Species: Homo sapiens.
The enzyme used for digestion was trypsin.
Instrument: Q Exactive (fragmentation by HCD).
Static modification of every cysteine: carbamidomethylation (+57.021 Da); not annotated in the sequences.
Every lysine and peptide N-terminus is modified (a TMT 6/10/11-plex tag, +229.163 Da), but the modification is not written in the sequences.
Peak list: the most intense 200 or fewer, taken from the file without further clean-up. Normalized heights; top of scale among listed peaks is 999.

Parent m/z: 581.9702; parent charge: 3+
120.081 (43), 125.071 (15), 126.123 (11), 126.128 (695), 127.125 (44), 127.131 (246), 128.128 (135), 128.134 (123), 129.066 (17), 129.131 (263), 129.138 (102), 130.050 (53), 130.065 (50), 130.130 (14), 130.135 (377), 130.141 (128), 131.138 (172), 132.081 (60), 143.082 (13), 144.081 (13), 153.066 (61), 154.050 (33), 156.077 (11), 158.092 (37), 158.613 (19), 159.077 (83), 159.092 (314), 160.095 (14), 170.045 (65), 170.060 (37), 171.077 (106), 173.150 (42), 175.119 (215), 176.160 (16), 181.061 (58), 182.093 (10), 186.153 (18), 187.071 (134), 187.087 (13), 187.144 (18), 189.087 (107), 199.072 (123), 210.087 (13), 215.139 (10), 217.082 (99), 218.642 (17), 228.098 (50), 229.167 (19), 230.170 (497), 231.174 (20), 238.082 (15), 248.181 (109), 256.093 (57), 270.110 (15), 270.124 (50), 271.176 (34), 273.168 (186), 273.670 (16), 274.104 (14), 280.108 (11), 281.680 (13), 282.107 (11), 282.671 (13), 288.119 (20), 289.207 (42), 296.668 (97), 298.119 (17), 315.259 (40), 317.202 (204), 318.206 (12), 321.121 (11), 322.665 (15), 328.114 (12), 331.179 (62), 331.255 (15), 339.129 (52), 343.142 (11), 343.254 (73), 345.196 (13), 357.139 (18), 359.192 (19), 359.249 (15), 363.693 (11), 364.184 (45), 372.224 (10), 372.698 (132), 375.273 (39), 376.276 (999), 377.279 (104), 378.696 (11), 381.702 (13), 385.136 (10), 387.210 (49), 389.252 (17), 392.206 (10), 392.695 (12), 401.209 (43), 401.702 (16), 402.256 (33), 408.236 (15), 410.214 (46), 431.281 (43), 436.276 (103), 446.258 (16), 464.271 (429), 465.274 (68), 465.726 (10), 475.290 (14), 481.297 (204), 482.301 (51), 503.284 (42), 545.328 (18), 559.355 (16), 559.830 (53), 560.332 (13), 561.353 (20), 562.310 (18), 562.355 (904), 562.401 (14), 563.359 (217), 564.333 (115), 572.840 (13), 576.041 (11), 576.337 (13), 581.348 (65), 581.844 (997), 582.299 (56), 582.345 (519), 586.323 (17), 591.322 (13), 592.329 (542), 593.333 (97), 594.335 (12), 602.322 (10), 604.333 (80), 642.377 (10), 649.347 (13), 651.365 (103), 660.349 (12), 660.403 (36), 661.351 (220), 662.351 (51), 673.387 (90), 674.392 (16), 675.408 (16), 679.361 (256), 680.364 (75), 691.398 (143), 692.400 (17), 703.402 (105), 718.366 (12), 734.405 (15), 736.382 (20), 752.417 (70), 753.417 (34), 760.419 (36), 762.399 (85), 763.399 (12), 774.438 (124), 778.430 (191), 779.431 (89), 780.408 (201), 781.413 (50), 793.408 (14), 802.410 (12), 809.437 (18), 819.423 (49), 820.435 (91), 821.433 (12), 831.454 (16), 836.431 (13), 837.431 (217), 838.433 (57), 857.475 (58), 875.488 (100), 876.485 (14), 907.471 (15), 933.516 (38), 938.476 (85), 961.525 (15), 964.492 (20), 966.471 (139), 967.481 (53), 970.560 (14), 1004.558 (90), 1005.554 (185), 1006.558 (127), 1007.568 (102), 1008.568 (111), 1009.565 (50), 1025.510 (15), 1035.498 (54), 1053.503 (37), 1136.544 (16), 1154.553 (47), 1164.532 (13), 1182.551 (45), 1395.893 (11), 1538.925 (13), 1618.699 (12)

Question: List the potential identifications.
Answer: SFQSTGESEWK
Probability: 99%

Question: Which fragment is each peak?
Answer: [(120.081, "imm. F"), (126.123, "reporter"), (126.128, "reporter"), (127.125, "reporter"), (127.131, "reporter"), (128.128, "reporter"), (128.134, "reporter"), (129.131, "reporter"), (129.138, "reporter"), (130.130, "reporter"), (130.135, "reporter"), (130.141, "reporter"), (131.138, "reporter"), (159.077, "int. TG"), (159.092, "imm. W"), (160.095, "imm. W 13C"), (171.077, "int. ST-H2O"), (187.071, "int. GE"), (189.087, "int. ST"), (199.072, "int. ES-H2O"), (217.082, "int. ES"), (230.170, "whole tag"), (231.174, "whole tag 13C"), (256.093, "int. GES-H2O"), (270.110, "int. TGE-H2O"), (273.168, "y2-NH3^2+"), (273.670, "y2-NH3^2+ 13C"), (274.104, "int. GES"), (281.680, "y2^2+"), (288.119, "int. TGE"), (289.207, "a1"), (317.202, "b1"), (318.206, "b1 13C"), (359.249, "y1-NH3"), (376.276, "y1"), (377.279, "y1 13C"), (436.276, "a2"), (446.258, "b2-H2O"), (464.271, "b2"), (465.274, "b2 13C"), (545.328, "y2-NH3"), (562.355, "y2"), (563.359, "y2 13C"), (564.333, "a3"), (592.329, "b3"), (593.333, "b3 13C"), (594.335, "b3 13C2"), (651.365, "a4"), (661.351, "b4-H2O"), (662.351, "b4-H2O 13C"), (673.387, "y3-H2O"), (674.392, "y3-H2O 13C"), (679.361, "b4"), (680.364, "b4 13C"), (691.398, "y3"), (692.400, "y3 13C"), (752.417, "a5"), (753.417, "a5 13C"), (760.419, "y4-H2O"), (762.399, "b5-H2O"), (763.399, "b5-H2O 13C"), (778.430, "y4"), (779.431, "y4 13C"), (780.408, "b5"), (781.413, "b5 13C"), (809.437, "a6"), (819.423, "b6-H2O"), (837.431, "b6"), (838.433, "b6 13C"), (907.471, "y5"), (938.476, "a7"), (964.492, "y6"), (966.471, "b7"), (967.481, "b7 13C"), (1025.510, "a8"), (1035.498, "b8-H2O"), (1053.503, "b8"), (1154.553, "a9"), (1164.532, "b9-H2O"), (1182.551, "b9")]

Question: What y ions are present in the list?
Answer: y1, y2, y3, y4, y5 and y6.

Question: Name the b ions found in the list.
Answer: b1, b2, b3, b4, b5, b6, b7, b8 and b9.

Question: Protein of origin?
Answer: Complement component 1 Q subcomponent-binding protein, mitochondrial (C1QBP, Q07021), residues 210 to 220.

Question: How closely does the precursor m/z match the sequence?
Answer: Calculated m/z: 581.9700; error: +0.4 ppm.